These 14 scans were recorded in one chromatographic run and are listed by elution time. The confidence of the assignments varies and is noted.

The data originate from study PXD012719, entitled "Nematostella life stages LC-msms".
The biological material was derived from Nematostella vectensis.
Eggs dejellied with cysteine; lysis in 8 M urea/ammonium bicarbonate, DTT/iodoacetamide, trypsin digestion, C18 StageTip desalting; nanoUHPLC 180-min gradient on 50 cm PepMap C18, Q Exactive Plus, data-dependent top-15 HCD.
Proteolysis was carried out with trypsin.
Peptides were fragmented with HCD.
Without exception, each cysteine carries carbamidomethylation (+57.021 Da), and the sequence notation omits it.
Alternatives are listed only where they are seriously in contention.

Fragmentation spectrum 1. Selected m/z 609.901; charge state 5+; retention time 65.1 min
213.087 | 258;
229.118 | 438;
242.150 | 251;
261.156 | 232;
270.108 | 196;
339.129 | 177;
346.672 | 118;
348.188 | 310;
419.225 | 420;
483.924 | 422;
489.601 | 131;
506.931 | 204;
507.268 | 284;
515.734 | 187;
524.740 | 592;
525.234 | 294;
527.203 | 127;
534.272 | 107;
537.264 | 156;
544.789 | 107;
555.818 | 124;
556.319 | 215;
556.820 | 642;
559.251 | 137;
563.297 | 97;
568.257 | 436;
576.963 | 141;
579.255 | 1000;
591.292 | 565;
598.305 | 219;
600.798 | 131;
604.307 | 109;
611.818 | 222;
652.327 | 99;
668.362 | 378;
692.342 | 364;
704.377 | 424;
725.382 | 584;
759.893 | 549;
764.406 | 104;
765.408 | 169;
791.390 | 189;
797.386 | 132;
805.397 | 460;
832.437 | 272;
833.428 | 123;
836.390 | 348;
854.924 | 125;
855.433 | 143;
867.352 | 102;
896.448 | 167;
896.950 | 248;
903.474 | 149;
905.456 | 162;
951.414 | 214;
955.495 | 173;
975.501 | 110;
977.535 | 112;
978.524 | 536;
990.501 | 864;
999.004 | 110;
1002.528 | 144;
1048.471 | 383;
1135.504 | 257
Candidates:
* LKTNHIGHTGYLNCVTVSPDGSLCASGGK via the M+2 peak [confident, 99%]
Modified residues: only the fixed ones
Molecular formula: C128H207N39O43S2
Protein match: Small ribosomal subunit protein RACK1 (NEMVEDRAFT_v1g167953, A7S9A5)
Peak annotations:
213.09: internal-PD
261.16: y(3)
270.11: internal-PDG
346.67: y(7)²⁺
348.19: y(4)
419.23: y(5)
483.92: b(13)³⁺
515.73: y(11)-H2O²⁺
524.74: y(11)²⁺
537.26: b(14)³⁺
559.25: y(12)-H2O²⁺
568.26: y(12)²⁺
579.26: y(6)
611.82: b(11)²⁺
668.36: b(12)²⁺
692.34: y(7)
725.38: b(13)²⁺
805.40: b(14)²⁺
836.39: y(9)
854.92: b(15)²⁺
855.43: b(15)²⁺ 13C
896.45: b(16)-H2O²⁺
896.95: b(16)-NH3²⁺
905.46: b(16)²⁺
951.41: y(10)
1048.47: y(11)
1135.50: y(12)

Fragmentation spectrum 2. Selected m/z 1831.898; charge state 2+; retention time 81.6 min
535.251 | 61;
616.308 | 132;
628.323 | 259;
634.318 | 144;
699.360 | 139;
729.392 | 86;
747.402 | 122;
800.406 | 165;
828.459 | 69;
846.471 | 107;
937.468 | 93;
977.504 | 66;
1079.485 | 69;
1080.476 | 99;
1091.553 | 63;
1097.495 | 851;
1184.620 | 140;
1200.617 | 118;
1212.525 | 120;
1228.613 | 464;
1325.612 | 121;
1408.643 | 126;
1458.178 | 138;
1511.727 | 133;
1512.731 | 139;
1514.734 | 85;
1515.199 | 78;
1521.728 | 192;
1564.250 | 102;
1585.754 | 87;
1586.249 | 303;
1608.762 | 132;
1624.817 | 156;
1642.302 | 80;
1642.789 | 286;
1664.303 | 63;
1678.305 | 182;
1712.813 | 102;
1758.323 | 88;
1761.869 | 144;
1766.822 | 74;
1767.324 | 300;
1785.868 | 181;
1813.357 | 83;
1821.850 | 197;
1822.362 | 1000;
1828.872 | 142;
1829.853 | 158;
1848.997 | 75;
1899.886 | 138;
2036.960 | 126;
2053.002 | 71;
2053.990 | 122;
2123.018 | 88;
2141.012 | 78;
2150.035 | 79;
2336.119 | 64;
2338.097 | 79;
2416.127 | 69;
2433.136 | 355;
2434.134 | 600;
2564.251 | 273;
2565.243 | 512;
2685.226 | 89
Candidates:
* SFTAQVIVMNHPGEIHAGYSPVLDCHTAHIACK via the M+2 peak [probable, 90%]
Modified residues: only the fixed ones
Molecular formula: C160H246N46O47S3
Peak annotations:
535.25: b(5)
616.31: b(6)-H2O
628.32: y(5)
634.32: b(6)
699.36: y(6)
729.39: b(7)-H2O
747.40: b(7)
800.41: y(7)
828.46: b(8)-H2O
846.47: b(8)
937.47: y(8)
977.50: b(9)
1079.49: y(9)-H2O
1080.48: y(9)-NH3
1091.55: b(10)
1097.50: y(9)
1200.62: a(11)
1212.53: y(10)
1228.61: b(11)
1325.61: y(11)
1511.73: b(14)
1512.73: b(14) 13C
1521.73: y(13)
1585.75: b(29)²⁺
1586.25: b(29)²⁺ 13C
1608.76: y(14)
1624.82: b(15)
1642.30: b(30)²⁺
1642.79: b(30)²⁺ 13C
1761.87: b(16)
1822.36: prec-NH3²⁺
1899.89: y(17)
2036.96: y(18)
2053.00: b(19)
2053.99: b(19) 13C
2123.02: b(20)-NH3
2150.04: y(19)
2416.13: y(22)-NH3
2433.14: y(22)
2434.13: y(22) 13C
2564.25: b(24)
2565.24: b(24) 13C

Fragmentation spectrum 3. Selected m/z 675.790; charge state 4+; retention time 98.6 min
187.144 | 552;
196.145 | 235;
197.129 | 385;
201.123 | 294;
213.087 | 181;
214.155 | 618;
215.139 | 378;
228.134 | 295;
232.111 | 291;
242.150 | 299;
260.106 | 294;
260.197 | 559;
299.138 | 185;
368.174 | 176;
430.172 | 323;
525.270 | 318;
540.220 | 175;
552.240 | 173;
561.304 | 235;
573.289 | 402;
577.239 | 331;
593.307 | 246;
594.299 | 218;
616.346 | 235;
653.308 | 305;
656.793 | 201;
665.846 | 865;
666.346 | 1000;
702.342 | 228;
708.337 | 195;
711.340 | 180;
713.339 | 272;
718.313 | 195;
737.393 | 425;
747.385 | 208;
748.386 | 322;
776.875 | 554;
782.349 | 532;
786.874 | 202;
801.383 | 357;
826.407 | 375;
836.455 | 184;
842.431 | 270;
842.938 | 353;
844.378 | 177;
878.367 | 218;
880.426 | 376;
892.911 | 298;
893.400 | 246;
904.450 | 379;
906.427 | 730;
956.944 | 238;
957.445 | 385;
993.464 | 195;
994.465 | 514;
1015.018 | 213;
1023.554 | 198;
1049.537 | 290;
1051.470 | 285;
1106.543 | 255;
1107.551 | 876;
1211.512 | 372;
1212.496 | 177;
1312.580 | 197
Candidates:
* MVHN(deam)GIEYGDMQLCCEAYHLMK [probable, 85%]
Modified residues: deamidation on N4
Molecular formula: C114H174N30O36S5
Peak annotations:
368.17: b(3)
540.22: b(5)
653.31: b(6)
718.31: y(11)-NH3²⁺
782.35: b(7)
878.37: y(14)²⁺
1051.47: y(8)
1211.51: y(9)

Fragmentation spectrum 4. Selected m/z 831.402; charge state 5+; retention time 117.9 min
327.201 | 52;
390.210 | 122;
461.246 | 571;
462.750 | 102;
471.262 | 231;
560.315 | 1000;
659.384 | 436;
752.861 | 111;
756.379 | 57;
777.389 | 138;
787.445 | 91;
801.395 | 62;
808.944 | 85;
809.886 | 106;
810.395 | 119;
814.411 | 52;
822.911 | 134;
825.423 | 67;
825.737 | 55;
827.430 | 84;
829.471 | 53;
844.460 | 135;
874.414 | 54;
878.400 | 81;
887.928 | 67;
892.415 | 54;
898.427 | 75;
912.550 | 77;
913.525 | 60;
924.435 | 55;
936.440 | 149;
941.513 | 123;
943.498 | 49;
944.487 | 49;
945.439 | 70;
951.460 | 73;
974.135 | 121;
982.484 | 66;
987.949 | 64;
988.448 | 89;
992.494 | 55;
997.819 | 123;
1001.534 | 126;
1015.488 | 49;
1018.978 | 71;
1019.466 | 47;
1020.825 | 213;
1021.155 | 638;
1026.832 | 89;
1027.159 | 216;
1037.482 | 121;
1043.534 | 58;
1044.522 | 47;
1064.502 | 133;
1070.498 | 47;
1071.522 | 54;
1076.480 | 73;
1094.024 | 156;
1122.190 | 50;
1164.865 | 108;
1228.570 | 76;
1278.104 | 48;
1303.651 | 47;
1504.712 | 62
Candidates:
* SKTGGQAFPQCVFDHWQVLPGDVHDLASMPGQVVANTR via the M+3 peak [probable, 90%]
Modified residues: only the fixed ones
Molecular formula: C182H277N53O55S2
Peak annotations:
327.20: internal-QVV
390.21: y(3)
461.25: y(4)
462.75: y(9)-NH3²⁺
471.26: y(9)²⁺
560.32: y(5)
659.38: y(6)
777.39: b(8)
787.45: y(7)
827.43: y(8)-NH3
844.46: y(8)
936.44: b(25)³⁺
941.51: y(9)
974.14: b(26)³⁺
982.48: y(19)²⁺
987.95: b(17)²⁺
988.45: b(17)²⁺ 13C
997.82: b(27)³⁺
1026.83: b(28)³⁺
1027.16: b(28)³⁺ 13C
1037.48: b(18)²⁺
1070.50: b(29)³⁺
1094.02: b(19)²⁺
1228.57: b(22)²⁺
1278.10: b(23)²⁺

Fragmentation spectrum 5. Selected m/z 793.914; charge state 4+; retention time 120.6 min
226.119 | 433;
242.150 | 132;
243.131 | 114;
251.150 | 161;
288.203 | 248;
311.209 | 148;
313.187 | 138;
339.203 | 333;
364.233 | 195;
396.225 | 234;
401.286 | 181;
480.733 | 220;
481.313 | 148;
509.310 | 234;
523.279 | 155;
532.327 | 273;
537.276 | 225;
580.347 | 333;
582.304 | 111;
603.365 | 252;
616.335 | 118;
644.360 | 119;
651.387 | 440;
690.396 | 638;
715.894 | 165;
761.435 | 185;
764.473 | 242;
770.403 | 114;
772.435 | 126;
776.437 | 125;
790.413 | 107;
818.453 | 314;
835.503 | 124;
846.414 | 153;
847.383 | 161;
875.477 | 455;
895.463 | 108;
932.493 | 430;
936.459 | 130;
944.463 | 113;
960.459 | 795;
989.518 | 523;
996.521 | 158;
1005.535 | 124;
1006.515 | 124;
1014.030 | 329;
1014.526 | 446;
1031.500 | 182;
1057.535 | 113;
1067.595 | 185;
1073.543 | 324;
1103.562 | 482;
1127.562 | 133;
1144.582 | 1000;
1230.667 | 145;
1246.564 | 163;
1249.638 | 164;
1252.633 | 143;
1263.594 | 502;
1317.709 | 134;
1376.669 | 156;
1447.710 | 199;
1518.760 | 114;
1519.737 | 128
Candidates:
* LISHMTYNLAPGALGLAAICNGGGGASAMILR via the M+2 peak [confident, 99%]
Modified residues: only the fixed ones
Molecular formula: C137H228N40O40S3
Protein match: acetyl-CoA C-acetyltransferase (NEMVEDRAFT_v1g239738, A7RPB4)
Peak annotations:
226.12: internal-APG
242.15: internal-GAL
288.20: y(2)
313.19: internal-GLAA
339.20: internal-LAPG
396.23: internal-NLAP
401.29: y(3)
480.73: b(8)²⁺
509.31: internal-PGALGL
532.33: y(4)
537.28: b(9)²⁺
582.30: b(5)
603.37: y(5)
690.40: y(6)
761.44: y(7)
770.40: b(15)²⁺
818.45: y(8)
846.41: b(7)
875.48: y(9)
932.49: y(10)
960.46: b(8)
989.52: y(11)
1014.03: y(22)²⁺
1014.53: y(22)²⁺ 13C
1073.54: b(9)
1103.56: y(12)
1127.56: b(10)-NH3
1144.58: b(10)
1246.56: y(13)-NH3
1263.59: y(13)
1376.67: y(14)
1447.71: y(15)
1518.76: y(16)

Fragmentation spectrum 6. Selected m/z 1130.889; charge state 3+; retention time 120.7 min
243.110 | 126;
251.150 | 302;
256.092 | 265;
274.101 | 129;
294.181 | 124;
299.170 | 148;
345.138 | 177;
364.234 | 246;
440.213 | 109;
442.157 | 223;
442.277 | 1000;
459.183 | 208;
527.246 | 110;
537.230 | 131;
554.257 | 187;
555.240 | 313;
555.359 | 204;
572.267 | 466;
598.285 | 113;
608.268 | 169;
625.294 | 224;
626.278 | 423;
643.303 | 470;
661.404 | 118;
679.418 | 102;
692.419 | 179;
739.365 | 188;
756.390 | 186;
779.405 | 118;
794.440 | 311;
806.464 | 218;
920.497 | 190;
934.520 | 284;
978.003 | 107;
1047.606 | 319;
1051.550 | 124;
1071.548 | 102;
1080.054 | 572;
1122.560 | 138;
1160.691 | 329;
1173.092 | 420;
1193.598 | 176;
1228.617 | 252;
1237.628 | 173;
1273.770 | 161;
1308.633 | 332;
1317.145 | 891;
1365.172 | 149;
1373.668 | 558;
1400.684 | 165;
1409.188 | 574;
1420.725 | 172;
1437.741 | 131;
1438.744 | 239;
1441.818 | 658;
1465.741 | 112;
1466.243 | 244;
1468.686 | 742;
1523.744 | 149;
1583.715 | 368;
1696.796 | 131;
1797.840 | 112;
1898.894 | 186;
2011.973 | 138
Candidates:
* DTGANLAICQWGFDDEANHLLLQNHLPAVR via the M+2 peak [confident, 99%]
Modified residues: only the fixed ones
Molecular formula: C148H226N44O46S
Peak annotations:
243.11: internal-QN
251.15: internal-HL
256.09: b(3)-H2O
274.10: b(3)
299.17: internal-ANL
345.14: b(4)
364.23: internal-HLL
442.16: b(5)-NH3
442.28: y(4)
459.18: b(5)
554.26: b(6)-H2O
555.24: b(6)-NH3
555.36: y(5)
572.27: b(6)
625.29: b(7)-H2O
626.28: b(7)-NH3
643.30: b(7)
692.42: y(6)
739.37: b(8)-NH3
756.39: b(8)
806.46: y(7)
920.50: y(16)²⁺
934.52: y(8)
978.00: y(17)²⁺
1047.61: y(9)
1051.55: y(18)²⁺
1071.55: y(19)-NH3²⁺
1080.05: y(19)²⁺
1160.69: y(10)
1173.09: y(20)²⁺
1228.62: y(21)-NH3²⁺
1273.77: y(11)
1308.63: y(22)-NH3²⁺
1317.15: y(22)²⁺
1365.17: y(23)-NH3²⁺
1373.67: y(23)²⁺
1400.68: y(24)-NH3²⁺
1409.19: y(24)²⁺
1465.74: y(25)²⁺
1466.24: y(25)²⁺ 13C

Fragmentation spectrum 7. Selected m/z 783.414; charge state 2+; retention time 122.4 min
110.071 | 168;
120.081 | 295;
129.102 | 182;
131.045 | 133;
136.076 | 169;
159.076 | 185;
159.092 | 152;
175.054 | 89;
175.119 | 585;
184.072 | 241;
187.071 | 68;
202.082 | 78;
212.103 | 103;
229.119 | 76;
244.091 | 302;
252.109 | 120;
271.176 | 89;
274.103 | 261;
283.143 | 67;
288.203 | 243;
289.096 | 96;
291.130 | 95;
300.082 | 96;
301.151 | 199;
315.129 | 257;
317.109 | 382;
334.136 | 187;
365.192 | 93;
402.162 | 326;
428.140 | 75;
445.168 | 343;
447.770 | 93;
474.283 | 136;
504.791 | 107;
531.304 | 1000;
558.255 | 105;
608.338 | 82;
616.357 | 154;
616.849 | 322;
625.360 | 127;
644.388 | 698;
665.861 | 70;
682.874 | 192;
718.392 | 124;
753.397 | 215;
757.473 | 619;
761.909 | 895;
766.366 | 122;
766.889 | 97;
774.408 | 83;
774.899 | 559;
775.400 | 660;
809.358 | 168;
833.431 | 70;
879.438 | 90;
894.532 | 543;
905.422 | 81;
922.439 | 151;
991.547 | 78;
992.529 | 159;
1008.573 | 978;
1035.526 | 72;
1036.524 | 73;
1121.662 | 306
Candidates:
* (carb)-SADQINHLIGWIR [probable, 90%]
Modified residues: carbamylation on the N-terminus
Molecular formula: C69H108N22O20
Peak annotations:
110.07: imm(H)
131.05: b(1)
159.08: internal-AD-CO
159.09: imm(W)
175.12: y(1)
184.07: b(2)-H2O
187.07: internal-AD
202.08: b(2)
244.09: internal-DQ
252.11: internal-NH
271.18: y(2)-NH3
288.20: y(2)
315.13: internal-ADQ
317.11: b(3)
365.19: internal-INH
428.14: b(4)-NH3
445.17: b(4)
447.77: y(7)²⁺
474.28: y(3)
504.79: y(8)²⁺
531.30: y(4)
558.26: b(5)
616.85: y(10)-NH3²⁺
625.36: y(10)²⁺
644.39: y(5)
682.87: y(11)²⁺
718.39: y(12)²⁺
757.47: y(6)
774.41: prec-H2O²⁺
774.90: prec-NH3²⁺
775.40: prec-NH3²⁺ 13C
809.36: b(7)
894.53: y(7)
922.44: b(8)
991.55: y(8)-NH3
1008.57: y(8)
1035.53: b(9)
1036.52: b(9) 13C
1121.66: y(9)

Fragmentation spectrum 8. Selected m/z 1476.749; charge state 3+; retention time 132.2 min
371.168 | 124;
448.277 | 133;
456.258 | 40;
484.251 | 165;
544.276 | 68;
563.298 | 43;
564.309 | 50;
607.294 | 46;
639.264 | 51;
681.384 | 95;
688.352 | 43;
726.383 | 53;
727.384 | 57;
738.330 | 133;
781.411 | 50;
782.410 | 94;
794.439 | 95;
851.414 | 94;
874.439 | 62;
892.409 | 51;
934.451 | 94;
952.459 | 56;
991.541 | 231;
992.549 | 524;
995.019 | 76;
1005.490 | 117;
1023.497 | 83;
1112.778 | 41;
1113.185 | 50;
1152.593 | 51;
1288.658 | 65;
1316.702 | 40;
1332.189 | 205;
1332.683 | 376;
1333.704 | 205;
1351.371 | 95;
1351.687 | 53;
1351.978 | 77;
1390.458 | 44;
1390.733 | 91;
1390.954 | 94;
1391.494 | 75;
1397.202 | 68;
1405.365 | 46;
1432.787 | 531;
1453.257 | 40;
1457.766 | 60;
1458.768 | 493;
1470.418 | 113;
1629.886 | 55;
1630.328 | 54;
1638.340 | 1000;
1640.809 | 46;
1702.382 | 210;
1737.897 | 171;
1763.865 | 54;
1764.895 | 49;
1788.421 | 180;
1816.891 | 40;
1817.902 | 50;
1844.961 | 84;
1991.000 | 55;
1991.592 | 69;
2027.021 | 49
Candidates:
* VLYACMLTAKPCLLEPVYSVEIQCPESAVGGIYGVLNRR via the M+2 peak [probable, 90%]
Modified residues: only the fixed ones
Molecular formula: C196H317N51O57S4
Protein match: Tr-type G domain-containing protein (NEMVEDRAFT_v1g162182, A7RSB9)
Peak annotations:
607.29: b(5)
681.38: y(13)²⁺
738.33: b(6)
794.44: y(15)²⁺
851.41: b(7)
874.44: y(16)²⁺
934.45: b(8)-H2O
952.46: b(8)
995.02: y(18)²⁺
1005.49: b(9)-H2O
1023.50: b(9)
1152.59: y(21)²⁺
1332.19: y(24)²⁺
1332.68: y(24)²⁺ 13C
1405.37: y(37)³⁺
1453.26: y(26)²⁺
1470.42: prec-NH3³⁺
1638.34: y(29)²⁺
1702.38: y(30)²⁺
1737.90: y(31)²⁺
1763.87: b(15)
1788.42: y(32)²⁺
1844.96: y(33)²⁺

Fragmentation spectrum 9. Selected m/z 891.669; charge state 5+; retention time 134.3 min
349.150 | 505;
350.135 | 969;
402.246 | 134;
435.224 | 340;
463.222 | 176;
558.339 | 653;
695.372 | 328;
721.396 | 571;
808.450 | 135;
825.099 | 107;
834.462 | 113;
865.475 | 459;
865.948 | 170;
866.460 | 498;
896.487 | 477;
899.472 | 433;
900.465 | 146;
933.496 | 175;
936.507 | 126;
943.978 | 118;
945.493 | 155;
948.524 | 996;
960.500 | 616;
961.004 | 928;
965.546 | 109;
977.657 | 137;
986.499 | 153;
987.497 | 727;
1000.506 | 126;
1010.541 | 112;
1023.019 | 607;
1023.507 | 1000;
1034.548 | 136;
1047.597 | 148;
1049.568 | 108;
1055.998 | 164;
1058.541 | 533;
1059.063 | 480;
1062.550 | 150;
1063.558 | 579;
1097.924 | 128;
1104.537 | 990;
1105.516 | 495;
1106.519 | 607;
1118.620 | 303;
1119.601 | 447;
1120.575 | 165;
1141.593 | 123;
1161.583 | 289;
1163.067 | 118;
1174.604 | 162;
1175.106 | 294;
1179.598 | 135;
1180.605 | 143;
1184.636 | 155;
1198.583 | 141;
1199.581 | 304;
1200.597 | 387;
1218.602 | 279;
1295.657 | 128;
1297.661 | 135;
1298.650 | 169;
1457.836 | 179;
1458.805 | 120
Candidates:
* RVLYACMLTAKPCLLEPVYSVEIQCPEIAVGGIYGVLNR via the M+2 peak [probable, 90%]
Modified residues: only the fixed ones
Molecular formula: C199H323N51O56S4
Protein match: Elongation factor 2 (Q7YZJ6)
Peak annotations:
402.25: y(3)
558.34: y(5)
721.40: y(6)
948.52: y(9)
960.50: b(16)²⁺
961.00: b(16)²⁺ 13C
1000.51: b(17)-NH3²⁺
1047.60: y(10)
1049.57: b(18)-H2O²⁺
1058.54: b(18)²⁺
1118.62: y(11)
1161.58: b(10)-H2O
1174.60: b(20)-H2O²⁺
1175.11: b(20)-NH3²⁺
1179.60: b(10)
1180.61: b(10) 13C
1297.66: b(22)²⁺
1457.84: y(14)

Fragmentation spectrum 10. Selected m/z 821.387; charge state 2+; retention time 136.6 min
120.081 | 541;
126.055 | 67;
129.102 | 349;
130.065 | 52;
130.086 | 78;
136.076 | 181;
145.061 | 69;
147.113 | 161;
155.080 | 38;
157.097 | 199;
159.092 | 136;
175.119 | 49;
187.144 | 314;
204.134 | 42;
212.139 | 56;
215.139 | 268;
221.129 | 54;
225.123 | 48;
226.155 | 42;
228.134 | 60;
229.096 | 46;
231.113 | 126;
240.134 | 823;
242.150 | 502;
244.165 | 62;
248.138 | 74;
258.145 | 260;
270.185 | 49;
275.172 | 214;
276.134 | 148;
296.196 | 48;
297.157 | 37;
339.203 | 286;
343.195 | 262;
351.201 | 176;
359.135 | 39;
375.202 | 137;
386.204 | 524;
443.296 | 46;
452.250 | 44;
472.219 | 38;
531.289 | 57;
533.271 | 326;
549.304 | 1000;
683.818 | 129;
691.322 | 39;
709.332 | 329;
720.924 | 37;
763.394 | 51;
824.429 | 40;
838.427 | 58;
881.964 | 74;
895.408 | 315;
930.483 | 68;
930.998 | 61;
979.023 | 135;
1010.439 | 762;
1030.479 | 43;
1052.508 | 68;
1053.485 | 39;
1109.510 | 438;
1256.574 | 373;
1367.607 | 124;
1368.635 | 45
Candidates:
* (carb)-TIQFVDWCPTGFK [probable, 90%]
Modified residues: carbamylation on the N-terminus
Molecular formula: C76H108N18O21S
Peak annotations:
120.08: imm(F)
129.10: y(1)-H2O
130.09: y(1)-NH3
145.06: b(1)
147.11: y(1)
159.09: imm(W)
240.13: b(2)-H2O
242.15: internal-IQ
248.14: internal-QF-CO
258.15: b(2)
276.13: internal-QF
351.20: y(3)
359.14: internal-CPT
375.20: internal-QFV
386.20: b(3)
452.25: y(4)
531.29: y(5)-H2O
533.27: b(4)
549.30: y(5)
683.82: y(11)-H2O²⁺
691.32: y(6)-H2O
709.33: y(6)
895.41: y(7)
1010.44: y(8)
1109.51: y(9)
1256.57: y(10)
1367.61: y(11)-NH3

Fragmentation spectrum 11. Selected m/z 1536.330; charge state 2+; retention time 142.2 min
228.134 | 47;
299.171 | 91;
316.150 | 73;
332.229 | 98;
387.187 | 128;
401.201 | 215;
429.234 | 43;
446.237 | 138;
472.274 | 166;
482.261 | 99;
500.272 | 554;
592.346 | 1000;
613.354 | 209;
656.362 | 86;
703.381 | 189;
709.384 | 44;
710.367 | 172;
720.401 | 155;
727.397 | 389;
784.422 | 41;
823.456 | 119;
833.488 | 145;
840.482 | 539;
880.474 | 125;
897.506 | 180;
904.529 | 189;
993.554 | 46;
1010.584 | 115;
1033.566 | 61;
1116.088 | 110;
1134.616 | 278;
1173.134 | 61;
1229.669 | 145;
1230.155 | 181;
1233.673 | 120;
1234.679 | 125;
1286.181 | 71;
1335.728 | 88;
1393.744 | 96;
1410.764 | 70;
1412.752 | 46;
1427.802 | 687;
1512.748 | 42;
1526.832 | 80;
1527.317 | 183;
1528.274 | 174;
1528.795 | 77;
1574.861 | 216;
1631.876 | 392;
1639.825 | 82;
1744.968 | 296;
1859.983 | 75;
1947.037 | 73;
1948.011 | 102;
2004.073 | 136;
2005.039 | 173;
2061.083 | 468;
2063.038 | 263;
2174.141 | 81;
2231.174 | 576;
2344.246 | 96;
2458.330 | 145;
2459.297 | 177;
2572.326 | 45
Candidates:
* AITDVINIGIGGSDLGPLMVTEALQPYGKK via the M+1 peak [confident, 99%]
Modified residues: none
Molecular formula: C137H228N34O43S
Protein match: Glucose-6-phosphate isomerase (NEMVEDRAFT_v1g189712, A7SGU1)
Peak annotations:
228.13: internal-IN
316.15: internal-TDV
332.23: y(3)
401.20: b(4)
429.23: internal-ITDV
446.24: internal-PYGK
472.27: a(5)
482.26: b(5)-H2O
500.27: b(5)
592.35: y(5)
613.35: b(6)
703.38: y(6)-NH3
709.38: b(7)-H2O
710.37: b(7)-NH3
720.40: y(6)
727.40: b(7)
823.46: b(8)-NH3
833.49: y(7)
840.48: b(8)
880.47: b(9)-NH3
897.51: b(9)
904.53: y(8)
993.55: b(10)-NH3
1010.58: b(10)
1033.57: y(9)
1116.09: y(22)²⁺
1134.62: y(10)
1229.67: y(24)²⁺
1233.67: y(11)
1234.68: y(11) 13C
1286.18: y(25)²⁺
1335.73: y(26)²⁺
1526.83: prec-H2O²⁺
1527.32: prec-NH3²⁺
1574.86: y(14)
1631.88: y(15)
1744.97: y(16)
1859.98: y(17)
1947.04: y(18)
2004.07: y(19)
2061.08: y(20)
2174.14: y(21)
2231.17: y(22)
2344.25: y(23)
2458.33: y(24)

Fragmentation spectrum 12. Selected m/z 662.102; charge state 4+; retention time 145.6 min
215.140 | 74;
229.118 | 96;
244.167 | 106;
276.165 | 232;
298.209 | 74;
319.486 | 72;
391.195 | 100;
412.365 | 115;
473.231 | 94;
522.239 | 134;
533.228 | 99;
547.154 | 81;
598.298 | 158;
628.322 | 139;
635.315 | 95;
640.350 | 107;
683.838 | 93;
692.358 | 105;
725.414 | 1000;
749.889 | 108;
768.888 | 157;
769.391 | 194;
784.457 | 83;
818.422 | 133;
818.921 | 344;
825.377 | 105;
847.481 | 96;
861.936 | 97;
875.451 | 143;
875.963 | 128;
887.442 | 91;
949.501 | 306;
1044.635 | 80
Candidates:
* DVTRLEQLIESHDVIFLLMDTR via the M+2 peak [probable, 90%]
Modified residues: none
Molecular formula: C116H191N31O37S
Protein match: Ubiquitin-like modifier-activating enzyme ATG7 (NEMVEDRAFT_v1g30771, A7RFZ1)
Peak annotations:
276.17: y(2)
391.20: y(3)
522.24: y(4)
635.32: y(5)
768.89: b(13)²⁺
769.39: b(13)²⁺ 13C
818.42: b(14)²⁺
818.92: b(14)²⁺ 13C

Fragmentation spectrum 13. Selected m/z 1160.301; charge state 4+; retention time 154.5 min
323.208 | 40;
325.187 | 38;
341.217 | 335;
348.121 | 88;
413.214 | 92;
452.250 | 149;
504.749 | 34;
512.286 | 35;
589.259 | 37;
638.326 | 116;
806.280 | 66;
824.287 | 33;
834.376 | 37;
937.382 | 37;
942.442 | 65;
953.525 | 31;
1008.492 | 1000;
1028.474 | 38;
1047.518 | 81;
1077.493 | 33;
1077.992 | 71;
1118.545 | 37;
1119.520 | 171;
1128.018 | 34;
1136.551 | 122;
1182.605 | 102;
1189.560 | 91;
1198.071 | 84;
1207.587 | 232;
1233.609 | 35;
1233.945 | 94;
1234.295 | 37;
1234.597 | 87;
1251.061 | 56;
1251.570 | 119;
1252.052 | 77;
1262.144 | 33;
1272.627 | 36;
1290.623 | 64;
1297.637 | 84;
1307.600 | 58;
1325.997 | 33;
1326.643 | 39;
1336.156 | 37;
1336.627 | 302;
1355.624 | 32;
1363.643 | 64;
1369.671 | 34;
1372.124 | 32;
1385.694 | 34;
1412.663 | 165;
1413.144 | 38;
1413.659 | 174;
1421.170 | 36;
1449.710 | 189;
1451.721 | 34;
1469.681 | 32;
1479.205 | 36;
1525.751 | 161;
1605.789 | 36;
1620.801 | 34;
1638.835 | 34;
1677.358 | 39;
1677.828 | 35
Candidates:
* GETDEEYIWCIEQTLVFKDGQ(deam)PLNMILDDGGDLTNLVHEK via the M+2 peak [possible, 50%]
* GETDEEYIWCIEQTLVFKDGQPLN(deam)MILDDGGDLTNLVHEK via the M+2 peak [unlikely, 25%]
* GETDEEYIWCIEQ(deam)TLVFKDGQPLNMILDDGGDLTNLVHEK via the M+2 peak [unlikely, 5%]
Protein match: Adenosylhomocysteinase (NEMVEDRAFT_v1g234207, A7RME1)
Peak annotations, taking the likeliest candidate:
325.19: internal-PLN
413.21: y(3)
512.29: y(4)
806.28: b(7)-H2O
824.29: b(7)
937.38: b(8)
953.53: y(8)
1047.52: y(19)²⁺
1182.61: y(11)
1189.56: y(22)-NH3²⁺
1198.07: y(22)²⁺
1233.95: y(32)³⁺
1262.14: y(23)²⁺
1297.64: y(12)
1326.00: y(34)³⁺
1326.64: y(24)-H2O²⁺
1412.66: y(13)
1413.66: y(13) 13C
1525.75: y(14)
1620.80: y(29)²⁺
1638.84: y(15)
1677.36: y(30)²⁺

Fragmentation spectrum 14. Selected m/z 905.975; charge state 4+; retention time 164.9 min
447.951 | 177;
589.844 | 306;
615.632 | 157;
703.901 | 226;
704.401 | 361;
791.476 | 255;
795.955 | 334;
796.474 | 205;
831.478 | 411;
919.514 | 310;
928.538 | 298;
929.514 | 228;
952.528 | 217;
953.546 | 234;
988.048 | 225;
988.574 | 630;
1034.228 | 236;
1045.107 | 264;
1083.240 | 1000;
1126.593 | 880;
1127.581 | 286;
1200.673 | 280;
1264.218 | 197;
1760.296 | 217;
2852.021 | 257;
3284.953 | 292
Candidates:
* EIMFTEEDVKFYLAELALALDHLHGLGIIYR via the M+1 peak [probable, 90%]
Modified residues: none
Molecular formula: C169H259N39O47S
Protein match: non-specific serine/threonine protein kinase (NEMVEDRAFT_v1g135493, A7SWM6)
Peak annotations:
589.84: y(10)²⁺
703.90: y(12)²⁺
704.40: y(12)²⁺ 13C
791.48: y(7)
795.96: y(14)²⁺
831.48: y(15)²⁺
928.54: y(8)
988.05: y(18)²⁺
1126.59: y(29)³⁺